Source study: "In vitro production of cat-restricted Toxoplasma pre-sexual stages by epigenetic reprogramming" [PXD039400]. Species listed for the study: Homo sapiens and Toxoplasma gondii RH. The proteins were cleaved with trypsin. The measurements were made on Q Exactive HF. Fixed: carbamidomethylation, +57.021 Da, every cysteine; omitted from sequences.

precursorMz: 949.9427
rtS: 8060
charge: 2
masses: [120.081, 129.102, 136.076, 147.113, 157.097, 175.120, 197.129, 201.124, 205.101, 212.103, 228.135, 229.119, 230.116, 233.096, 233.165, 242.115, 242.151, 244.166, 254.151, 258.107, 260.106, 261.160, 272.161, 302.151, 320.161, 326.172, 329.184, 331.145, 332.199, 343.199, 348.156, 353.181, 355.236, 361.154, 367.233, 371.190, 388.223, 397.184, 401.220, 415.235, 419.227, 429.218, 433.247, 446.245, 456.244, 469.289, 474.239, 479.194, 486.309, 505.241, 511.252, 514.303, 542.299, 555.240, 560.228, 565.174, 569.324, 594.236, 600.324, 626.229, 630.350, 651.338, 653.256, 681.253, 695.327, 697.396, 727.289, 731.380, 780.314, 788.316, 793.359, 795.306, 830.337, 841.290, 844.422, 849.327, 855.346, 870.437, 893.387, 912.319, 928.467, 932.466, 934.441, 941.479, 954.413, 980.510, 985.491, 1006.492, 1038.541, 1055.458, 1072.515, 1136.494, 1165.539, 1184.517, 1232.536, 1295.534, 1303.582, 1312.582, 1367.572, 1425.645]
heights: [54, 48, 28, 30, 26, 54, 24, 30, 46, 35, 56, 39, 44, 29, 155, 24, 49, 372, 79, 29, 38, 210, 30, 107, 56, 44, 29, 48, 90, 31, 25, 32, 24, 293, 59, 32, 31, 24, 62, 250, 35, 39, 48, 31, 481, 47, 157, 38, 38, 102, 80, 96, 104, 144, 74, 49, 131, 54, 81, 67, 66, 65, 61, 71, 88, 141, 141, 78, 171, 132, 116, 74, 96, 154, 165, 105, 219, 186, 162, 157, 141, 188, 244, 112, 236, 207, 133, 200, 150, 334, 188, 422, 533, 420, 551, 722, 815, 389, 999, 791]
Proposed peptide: LFATVACSDMSM[+15.9949]IPDPK (50%); else LFATVACSDM[+15.9949]SMIPDPK (45%)
From protein: Lengsin (BN1205_020740, B6KDM7)
Residues: 164-180
Species: Toxoplasma gondii
Identified fragments (first sequence): 1367.572 [y12], 1425.645 [b13-H2O], 1232.536 [y11-CH4SO], 456.244 [y4], 1136.494 [y10], 244.166 [y2], 415.235 [b4-H2O], 934.441 [y8], 261.160 [b2], 870.437 [y8-CH4SO], 893.387 [y16^2+], 233.165 [a2], 569.324 [y5], 302.151 [int. FAT-H2O], 514.303 [b5-H2O], 332.199 [b3], 254.151 [int. ATV-H2O], 560.228 [y10-NH3^2+], 320.161 [int. FAT], 120.081 [imm F], 433.247 [b4], 129.102 [y1-H2O], 331.145 [int. VAC], 326.172 [int. IPD], 419.227 [int. FATV], 343.199 [int. ATVA], 272.161 [int. ATV], 147.113 [y1]